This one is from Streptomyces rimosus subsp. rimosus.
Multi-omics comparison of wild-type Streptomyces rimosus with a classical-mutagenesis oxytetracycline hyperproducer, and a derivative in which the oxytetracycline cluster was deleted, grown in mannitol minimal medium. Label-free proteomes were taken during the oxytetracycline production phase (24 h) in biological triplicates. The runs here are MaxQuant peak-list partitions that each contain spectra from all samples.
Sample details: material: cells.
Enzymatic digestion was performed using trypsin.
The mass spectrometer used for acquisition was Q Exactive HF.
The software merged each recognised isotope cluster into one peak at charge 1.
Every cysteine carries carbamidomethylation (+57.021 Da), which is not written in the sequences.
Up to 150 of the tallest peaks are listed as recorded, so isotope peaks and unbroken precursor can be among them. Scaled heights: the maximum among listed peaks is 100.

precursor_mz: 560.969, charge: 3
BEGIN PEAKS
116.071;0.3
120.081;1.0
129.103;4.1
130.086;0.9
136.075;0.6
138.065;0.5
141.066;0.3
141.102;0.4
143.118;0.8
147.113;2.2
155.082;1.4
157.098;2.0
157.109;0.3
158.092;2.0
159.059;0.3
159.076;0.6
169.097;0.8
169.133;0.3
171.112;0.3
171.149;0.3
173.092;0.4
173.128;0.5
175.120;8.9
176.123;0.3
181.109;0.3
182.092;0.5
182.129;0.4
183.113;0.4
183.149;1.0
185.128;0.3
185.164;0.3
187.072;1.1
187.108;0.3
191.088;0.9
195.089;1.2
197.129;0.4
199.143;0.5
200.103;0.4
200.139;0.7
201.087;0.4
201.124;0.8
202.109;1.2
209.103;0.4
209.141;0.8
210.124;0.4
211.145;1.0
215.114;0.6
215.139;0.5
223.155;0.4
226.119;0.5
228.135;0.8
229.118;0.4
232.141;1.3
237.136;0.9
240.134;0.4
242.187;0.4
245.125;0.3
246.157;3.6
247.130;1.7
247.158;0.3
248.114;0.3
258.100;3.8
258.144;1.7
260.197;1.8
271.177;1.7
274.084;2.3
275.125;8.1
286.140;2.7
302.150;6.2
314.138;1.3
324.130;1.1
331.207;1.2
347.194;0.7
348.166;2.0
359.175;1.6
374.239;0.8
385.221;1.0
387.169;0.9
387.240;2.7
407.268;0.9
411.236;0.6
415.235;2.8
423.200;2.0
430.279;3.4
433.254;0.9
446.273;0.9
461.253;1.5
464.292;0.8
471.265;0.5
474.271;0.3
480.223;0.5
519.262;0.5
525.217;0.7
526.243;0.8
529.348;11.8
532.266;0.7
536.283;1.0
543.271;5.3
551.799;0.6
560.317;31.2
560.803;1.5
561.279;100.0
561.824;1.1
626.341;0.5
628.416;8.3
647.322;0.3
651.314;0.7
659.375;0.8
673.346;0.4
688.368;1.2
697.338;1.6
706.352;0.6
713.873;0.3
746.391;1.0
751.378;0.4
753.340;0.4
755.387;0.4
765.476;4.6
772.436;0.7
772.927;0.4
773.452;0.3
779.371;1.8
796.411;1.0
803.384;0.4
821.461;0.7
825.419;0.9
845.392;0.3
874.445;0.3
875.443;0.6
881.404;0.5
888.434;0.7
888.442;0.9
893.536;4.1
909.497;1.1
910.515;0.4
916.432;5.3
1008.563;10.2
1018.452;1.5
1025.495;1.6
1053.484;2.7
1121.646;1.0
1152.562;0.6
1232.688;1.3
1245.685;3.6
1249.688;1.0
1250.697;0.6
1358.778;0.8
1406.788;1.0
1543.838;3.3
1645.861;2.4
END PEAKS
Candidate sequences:
1. HHGVEIN(deam)GAHVVVVGR: 0.99
Modified residues: deamidation on N7 | Molecular formula: C73H117N25O21 | Calculated mass: 1679.8856 Da | Bonds covered: 13 of 15 | Protein match: Bifunctional protein FolD (folD, A0ABY3YZT5) | Location: 151-166 | Taxon: Streptomyces rimosus | Precursor neutral mass: 1679.885 Da
Identified fragments:
internal GV-CO 129.103
b2++ 138.065
internal GV 157.098
y1-H2O 157.109
y1-NH3 158.092
internal VV-CO 171.149
y1 175.120
y1 13C 176.123
internal AH-CO 181.109
internal HG 195.089
internal VV 199.143
internal VE-CO 201.124
internal AH 209.103
internal HV-CO 209.141
y2-NH3 215.114
internal VE 229.118
y2 232.141
internal HV 237.136
a2 247.130
b2 275.125
internal GVE 286.140
b3-H2O 314.138
y3 331.207
b8++ 423.200
y4 430.279
y5 529.348
y6 628.416
b6 673.346
y7 765.476
b8 845.392
a9 888.434
y9 893.536
b9 916.432
y10 1008.563
a10 1025.495
b10 1053.484
y11 1121.646
b11 1152.562
y12-H2O 1232.688
y14 1406.788
y15 1543.838